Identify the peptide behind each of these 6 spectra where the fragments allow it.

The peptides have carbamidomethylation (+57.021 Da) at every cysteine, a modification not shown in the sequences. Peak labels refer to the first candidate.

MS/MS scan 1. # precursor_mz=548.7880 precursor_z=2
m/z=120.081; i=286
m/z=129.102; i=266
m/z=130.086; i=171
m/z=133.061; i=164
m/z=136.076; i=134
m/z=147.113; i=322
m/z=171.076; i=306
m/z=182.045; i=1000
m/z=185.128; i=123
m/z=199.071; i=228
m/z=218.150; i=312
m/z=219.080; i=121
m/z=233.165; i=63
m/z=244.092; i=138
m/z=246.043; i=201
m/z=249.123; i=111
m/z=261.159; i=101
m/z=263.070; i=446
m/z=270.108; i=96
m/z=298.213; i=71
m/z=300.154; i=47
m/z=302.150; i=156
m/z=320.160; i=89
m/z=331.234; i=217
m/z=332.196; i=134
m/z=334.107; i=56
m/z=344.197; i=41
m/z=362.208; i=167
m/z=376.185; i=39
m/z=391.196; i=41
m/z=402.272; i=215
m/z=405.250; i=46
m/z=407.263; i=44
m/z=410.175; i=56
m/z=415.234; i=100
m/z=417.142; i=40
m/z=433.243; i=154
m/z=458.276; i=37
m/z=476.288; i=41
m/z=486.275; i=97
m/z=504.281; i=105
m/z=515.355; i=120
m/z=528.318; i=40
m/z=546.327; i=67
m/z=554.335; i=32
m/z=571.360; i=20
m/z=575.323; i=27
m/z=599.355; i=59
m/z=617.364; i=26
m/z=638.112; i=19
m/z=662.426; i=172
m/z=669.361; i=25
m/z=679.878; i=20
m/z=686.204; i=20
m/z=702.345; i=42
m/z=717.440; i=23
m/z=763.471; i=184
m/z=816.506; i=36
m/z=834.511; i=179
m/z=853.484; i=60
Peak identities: 120.08 imm F | 129.10 y1-H2O | 130.09 y1-NH3 | 147.11 y1 | 199.07 b2-CH4SO | 218.15 y2 | 263.07 b2 | 270.11 b3-CH4SO | 298.21 int. LAL | 302.15 int. ATF-H2O | 320.16 int. ATF | 331.23 y3 | 332.20 int. FLA | 334.11 b3 | 344.20 int. TFL-H2O | 362.21 int. TFL | 402.27 y4 | 417.14 b4-H2O | 433.24 int. ATFL | 515.36 y5 | 662.43 y6 | 702.35 b7-CH4SO | 763.47 y7 | 816.51 y8-H2O | 834.51 y8
Likeliest peptide: DM[Oxidation]ATFLALAK, very high, 99%
Formula: C49H81N11O15S
Share of listed intensity explained: 54%
Bond coverage: 8 of 9
Protein: Protein disulfide-isomerase A2 (Pdia2, D3Z6P0)

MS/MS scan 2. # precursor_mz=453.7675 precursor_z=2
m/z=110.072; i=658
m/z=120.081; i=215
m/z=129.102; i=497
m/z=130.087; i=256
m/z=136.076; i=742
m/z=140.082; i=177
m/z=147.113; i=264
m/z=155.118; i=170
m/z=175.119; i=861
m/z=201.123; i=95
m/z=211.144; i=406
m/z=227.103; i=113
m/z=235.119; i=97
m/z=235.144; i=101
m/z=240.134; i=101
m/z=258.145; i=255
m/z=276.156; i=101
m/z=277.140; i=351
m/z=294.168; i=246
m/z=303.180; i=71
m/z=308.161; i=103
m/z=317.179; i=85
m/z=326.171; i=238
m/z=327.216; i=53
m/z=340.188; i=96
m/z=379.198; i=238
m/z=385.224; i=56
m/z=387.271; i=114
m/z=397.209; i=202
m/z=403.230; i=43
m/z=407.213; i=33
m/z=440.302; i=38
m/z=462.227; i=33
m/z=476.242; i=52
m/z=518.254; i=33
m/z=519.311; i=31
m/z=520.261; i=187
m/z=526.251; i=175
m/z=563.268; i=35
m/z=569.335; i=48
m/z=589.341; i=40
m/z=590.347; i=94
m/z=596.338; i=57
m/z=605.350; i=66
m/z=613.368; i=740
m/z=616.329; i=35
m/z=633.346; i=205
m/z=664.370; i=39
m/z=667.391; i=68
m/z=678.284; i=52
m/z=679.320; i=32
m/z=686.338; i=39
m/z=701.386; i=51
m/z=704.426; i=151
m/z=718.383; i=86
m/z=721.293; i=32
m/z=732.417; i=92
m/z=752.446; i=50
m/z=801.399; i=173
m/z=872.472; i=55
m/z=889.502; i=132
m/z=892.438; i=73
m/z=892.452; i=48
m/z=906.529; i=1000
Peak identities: 175.12 y1 | 317.18 b5 2+ | 387.27 y3 | 520.26 b4 | 605.35 a5 | 633.35 b5 | 732.42 b6 | 906.53 precursor
Likeliest peptide: KLM[Oxidation]MLVR, low, 40%; or KLMM[Oxidation]LVR, very low, 30%; or something unlisted, very low, 30%
Positional isomers that this scan does not fully resolve.

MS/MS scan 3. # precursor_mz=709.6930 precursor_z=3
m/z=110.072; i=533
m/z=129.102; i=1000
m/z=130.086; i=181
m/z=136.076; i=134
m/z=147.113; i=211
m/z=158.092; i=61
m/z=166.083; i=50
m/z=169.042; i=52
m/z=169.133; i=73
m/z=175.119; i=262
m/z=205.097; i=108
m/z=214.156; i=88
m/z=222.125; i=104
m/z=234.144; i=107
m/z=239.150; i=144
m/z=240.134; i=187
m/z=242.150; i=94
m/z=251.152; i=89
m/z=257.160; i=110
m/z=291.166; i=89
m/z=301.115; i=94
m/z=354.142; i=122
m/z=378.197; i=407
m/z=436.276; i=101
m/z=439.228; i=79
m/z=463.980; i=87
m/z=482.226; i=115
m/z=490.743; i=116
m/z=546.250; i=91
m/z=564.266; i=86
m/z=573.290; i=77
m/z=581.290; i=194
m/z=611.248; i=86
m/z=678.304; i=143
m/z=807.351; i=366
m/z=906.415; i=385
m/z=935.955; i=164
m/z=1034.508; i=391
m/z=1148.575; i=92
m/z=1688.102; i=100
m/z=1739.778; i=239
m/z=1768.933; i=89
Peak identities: 110.07 imm H | 129.10 y1-H2O | 130.09 y1-NH3 | 147.11 y1 | 214.16 int. QI-CO | 234.14 y2 | 239.15 b2-H2O | 240.13 b2-NH3 | 242.15 int. QI | 251.15 int. HI | 257.16 b2 | 291.17 y3 | 301.12 int. ENG | 354.14 int. SEH | 378.20 y4 | 482.23 b8-NH3 2+ | 490.74 b8 2+ | 546.25 y6-H2O | 564.27 y6 | 678.30 y7 | 807.35 y8 | 906.42 y9 | 935.96 y17 2+ | 1034.51 y10
Likeliest peptide: KQIQESEHIKVENGESGSK, very high, 99%
Formula: C88H147N27O34
Share of listed intensity explained: 73%
Bond coverage: 11 of 18
Protein: Myosin light chain kinase, smooth muscle (Mylk, Q6PDN3)

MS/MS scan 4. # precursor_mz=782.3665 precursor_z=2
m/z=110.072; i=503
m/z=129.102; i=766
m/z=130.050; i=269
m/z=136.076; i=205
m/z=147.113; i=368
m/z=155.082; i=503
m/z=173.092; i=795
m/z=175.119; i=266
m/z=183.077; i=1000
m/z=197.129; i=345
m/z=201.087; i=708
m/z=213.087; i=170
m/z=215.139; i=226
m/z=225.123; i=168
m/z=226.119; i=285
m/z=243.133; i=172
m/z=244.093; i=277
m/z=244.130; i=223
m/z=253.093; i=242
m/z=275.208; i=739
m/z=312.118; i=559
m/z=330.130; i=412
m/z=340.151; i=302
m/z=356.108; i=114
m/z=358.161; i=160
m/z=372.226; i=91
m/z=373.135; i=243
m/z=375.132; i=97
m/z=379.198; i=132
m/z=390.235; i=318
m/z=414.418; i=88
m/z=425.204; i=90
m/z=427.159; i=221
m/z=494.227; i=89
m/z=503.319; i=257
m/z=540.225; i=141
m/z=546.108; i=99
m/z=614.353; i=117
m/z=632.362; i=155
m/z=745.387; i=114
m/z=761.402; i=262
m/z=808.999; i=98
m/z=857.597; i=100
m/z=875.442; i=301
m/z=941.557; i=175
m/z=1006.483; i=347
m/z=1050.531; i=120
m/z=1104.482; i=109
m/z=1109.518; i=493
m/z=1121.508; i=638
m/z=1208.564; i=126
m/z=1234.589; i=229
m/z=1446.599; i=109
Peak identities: 129.10 y1-H2O | 147.11 y1 | 173.09 a2 | 183.08 b2-H2O | 201.09 b2 | 215.14 int. EL-CO | 225.12 int. EL-H2O | 243.13 int. EL | 244.09 int. NE | 244.13 int. DK | 275.21 y2 | 312.12 b3-H2O | 330.13 b3 | 340.15 int. ELD-H2O | 358.16 int. ELD | 372.23 y3-H2O | 373.14 int. NEE | 375.13 int. MNE | 390.24 y3 | 425.20 b4-H2O | 503.32 y4 | 540.23 b5-H2O | 614.35 y5-H2O | 632.36 y5 | 761.40 y6 | 875.44 y7 | 1006.48 y8 | 1104.48 y9-NH3 | 1121.51 y9 | 1234.59 y10
Likeliest peptide: EAELDMNEELDKK, very high, 99%
Formula: C64H106N16O27S
Share of listed intensity explained: 68%
Bond coverage: 11 of 12
Protein: Platelet-activating factor acetylhydrolase IB subunit beta (Pafah1b1, P63005)

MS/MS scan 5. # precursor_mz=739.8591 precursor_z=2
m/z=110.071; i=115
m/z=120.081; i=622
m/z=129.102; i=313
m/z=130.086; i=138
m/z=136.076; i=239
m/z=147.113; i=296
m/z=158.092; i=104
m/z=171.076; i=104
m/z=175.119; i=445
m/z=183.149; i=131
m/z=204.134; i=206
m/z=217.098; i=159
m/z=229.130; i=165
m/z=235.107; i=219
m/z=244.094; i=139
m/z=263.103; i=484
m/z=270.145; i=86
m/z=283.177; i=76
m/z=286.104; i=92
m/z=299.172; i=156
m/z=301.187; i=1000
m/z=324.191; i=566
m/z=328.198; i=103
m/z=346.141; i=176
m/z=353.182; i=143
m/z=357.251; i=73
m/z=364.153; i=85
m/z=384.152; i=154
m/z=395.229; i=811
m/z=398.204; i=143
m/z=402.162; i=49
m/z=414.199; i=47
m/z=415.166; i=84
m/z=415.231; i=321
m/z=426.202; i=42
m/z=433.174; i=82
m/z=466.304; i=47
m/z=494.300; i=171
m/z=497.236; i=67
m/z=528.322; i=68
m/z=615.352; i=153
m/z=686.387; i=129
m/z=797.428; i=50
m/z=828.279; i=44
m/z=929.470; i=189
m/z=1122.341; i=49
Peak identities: 120.08 imm F | 129.10 y1-H2O | 130.09 y1-NH3 | 147.11 y1 | 204.13 y2 | 235.11 a2 | 244.09 int. DQ | 263.10 b2 | 283.18 y3-H2O | 301.19 y3 | 346.14 b3-H2O | 364.15 b3 | 398.20 y4-NH3 | 402.16 int. DQAS | 414.20 int. VDQA | 415.23 y4 | 433.17 b4-H2O | 528.32 y5 | 615.35 y6 | 686.39 y7 | 797.43 y8-NH3 | 929.47 y9
Likeliest peptide: FDTSVDQASINPGK, very high, 99%
Formula: C63H99N17O24
Share of listed intensity explained: 55%
Bond coverage: 10 of 13
Protein: Hexokinase-3 (Hk3, Q3TRM8)

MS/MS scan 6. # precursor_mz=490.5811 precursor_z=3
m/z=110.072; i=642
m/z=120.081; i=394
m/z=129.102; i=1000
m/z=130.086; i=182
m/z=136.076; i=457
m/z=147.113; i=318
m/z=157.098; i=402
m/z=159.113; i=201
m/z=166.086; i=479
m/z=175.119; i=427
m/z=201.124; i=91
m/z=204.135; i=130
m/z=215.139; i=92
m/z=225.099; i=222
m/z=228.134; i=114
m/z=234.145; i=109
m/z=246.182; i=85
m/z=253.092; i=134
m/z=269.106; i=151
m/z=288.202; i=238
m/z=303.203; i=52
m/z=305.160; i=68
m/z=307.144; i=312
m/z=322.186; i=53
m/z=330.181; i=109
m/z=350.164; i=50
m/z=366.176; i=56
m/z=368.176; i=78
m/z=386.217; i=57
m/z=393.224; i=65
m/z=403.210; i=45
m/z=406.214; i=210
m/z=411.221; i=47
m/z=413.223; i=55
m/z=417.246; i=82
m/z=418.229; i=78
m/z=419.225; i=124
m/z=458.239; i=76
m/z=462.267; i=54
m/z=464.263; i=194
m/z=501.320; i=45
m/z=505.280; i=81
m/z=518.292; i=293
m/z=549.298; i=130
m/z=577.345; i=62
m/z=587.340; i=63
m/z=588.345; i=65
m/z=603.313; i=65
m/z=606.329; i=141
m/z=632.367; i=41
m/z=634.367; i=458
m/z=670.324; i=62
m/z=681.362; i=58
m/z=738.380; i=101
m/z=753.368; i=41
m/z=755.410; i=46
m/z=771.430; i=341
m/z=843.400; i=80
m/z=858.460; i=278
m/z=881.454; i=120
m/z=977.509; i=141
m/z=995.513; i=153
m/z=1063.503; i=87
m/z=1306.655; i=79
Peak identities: 110.07 imm H | 120.08 imm F | 175.12 y1 | 305.16 y2-NH3 | 322.19 y2 | 350.16 b6 2+ | 366.18 int. LDH | 386.22 y7 2+ | 393.22 y3 | 411.22 b4-CH4SO | 464.26 y4 | 577.35 y5 | 603.31 y11-H2O 2+ | 634.37 y6 | 771.43 y7 | 858.46 y8 | 977.51 y9-H2O | 995.51 y9
Likeliest peptide: VM[Oxidation]LDHSHGLAAFR, very high, 99%
Formula: C64H100N20O18S
Share of listed intensity explained: 33%
Bond coverage: 9 of 12
Protein: Gamma-glutamylaminecyclotransferase (Ggact, Q923B0)

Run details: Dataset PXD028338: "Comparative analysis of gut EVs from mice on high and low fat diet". Sample origin: Mus musculus. The sample: material: small intestine-derived extracellular vesicles; treatment: high-fat diet; extract: ultracentrifugation and sucrose cushion EV pellet. The sample was digested using trypsin. Instrument = Q Exactive HF.